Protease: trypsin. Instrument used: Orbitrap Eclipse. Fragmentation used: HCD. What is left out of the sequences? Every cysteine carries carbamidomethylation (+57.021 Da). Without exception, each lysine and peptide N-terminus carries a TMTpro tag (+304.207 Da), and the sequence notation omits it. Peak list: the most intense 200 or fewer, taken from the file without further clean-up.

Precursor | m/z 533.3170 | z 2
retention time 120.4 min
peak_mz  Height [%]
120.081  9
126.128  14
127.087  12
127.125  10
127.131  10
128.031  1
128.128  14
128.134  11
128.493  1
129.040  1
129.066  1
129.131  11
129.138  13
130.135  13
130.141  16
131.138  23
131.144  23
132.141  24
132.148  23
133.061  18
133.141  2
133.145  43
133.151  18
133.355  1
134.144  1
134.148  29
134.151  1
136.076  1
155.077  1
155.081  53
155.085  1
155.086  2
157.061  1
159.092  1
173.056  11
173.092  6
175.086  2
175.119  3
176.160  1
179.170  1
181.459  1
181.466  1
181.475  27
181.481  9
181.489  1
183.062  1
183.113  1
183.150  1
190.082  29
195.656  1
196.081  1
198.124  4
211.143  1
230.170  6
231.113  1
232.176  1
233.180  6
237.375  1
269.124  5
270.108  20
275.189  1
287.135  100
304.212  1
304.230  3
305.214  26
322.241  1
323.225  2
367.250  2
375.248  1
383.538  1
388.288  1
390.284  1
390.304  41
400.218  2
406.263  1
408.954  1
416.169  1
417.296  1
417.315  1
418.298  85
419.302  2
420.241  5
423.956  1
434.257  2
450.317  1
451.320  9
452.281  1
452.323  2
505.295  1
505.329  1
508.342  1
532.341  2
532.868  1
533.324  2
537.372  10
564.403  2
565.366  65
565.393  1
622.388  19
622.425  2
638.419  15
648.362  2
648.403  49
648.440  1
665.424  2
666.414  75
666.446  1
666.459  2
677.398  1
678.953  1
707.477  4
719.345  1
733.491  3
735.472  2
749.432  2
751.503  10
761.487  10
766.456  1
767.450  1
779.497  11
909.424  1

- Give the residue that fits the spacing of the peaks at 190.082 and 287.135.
  Gap: 97.053 | Match: proline (P) | Residue mass: 97.053

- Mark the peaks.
  m/z 190.08: y2 +GN
m/z 287.14: y3 +P
m/z 400.22: y4 +L
m/z 418.30: b1 +I
m/z 565.37: b2 +F
m/z 666.41: b3 +T
m/z 779.50: b4 +L
m/z 173.06: y2-17
m/z 269.12: y3-18
m/z 270.11: y3-17
m/z 648.40: b3-18
m/z 761.49: b4-18
m/z 390.30: a1
m/z 537.37: a2
m/z 638.42: a3
m/z 751.50: a4
m/z 127.09: int(PG-28)
m/z 155.08: int(PG)
m/z 183.15: int(LP-28)
m/z 211.14: int(LP)
m/z 120.08: imm F
m/z 305.21: cleaved tag
m/z 126.13: reporter
m/z 127.13: reporter
m/z 127.13: reporter
m/z 128.13: reporter
m/z 128.13: reporter
m/z 129.13: reporter
m/z 129.14: reporter
m/z 130.14: reporter
m/z 130.14: reporter
m/z 131.14: reporter
m/z 131.14: reporter
m/z 132.14: reporter
m/z 132.15: reporter
m/z 133.14: reporter
m/z 133.15: reporter
m/z 133.15: reporter
m/z 134.14: reporter
m/z 134.15: reporter
m/z 134.15: reporter
m/z 419.30: b1+i

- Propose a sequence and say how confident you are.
  IFTLPGN
Certainty: fairly high, 95%
Other possibilities: none close

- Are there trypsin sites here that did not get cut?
  Zero.